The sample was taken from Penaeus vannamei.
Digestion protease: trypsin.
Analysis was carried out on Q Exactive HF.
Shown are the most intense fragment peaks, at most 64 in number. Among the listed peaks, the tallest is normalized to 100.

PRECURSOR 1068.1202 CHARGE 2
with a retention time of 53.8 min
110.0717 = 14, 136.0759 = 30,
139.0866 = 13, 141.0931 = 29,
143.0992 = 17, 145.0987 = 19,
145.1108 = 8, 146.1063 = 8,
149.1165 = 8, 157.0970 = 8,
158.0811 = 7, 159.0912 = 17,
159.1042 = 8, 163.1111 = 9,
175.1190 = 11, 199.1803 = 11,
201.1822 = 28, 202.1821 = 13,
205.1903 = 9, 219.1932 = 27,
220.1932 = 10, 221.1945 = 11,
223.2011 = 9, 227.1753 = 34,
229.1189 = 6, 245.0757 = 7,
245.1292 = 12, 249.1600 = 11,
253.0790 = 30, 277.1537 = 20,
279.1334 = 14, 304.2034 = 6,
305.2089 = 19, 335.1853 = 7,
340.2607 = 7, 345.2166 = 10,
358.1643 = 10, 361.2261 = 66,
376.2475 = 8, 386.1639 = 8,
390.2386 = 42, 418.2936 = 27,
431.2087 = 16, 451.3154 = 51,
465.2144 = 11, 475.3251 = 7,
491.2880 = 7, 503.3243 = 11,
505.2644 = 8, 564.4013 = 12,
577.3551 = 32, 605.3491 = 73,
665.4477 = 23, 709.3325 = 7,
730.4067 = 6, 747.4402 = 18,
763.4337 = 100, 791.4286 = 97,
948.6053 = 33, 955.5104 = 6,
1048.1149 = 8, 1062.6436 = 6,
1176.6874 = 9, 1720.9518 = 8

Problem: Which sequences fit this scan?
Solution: LLYLLDEVNNPSVTLK[iTRAQ8plex] [almost certain, 99%]

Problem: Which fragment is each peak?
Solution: y1 at 451.3154, y2 at 564.4013, y3 at 665.4477, y6 at 948.6053, y7 at 1062.6436, y8 at 1176.6874, b2 at 227.1753, b3 at 390.2386, b4 at 503.3243, a2 at 199.1803, a4 at 475.3251, internal YLLD at 505.2644, imm. Y at 136.0759

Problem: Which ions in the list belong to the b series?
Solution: b2, b3 and b4.

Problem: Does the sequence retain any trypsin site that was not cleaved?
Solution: Zero missed sites.

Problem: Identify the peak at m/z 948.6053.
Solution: m/z 948.6053: y6, the last 6 residues (PSVTLK), charge 1+.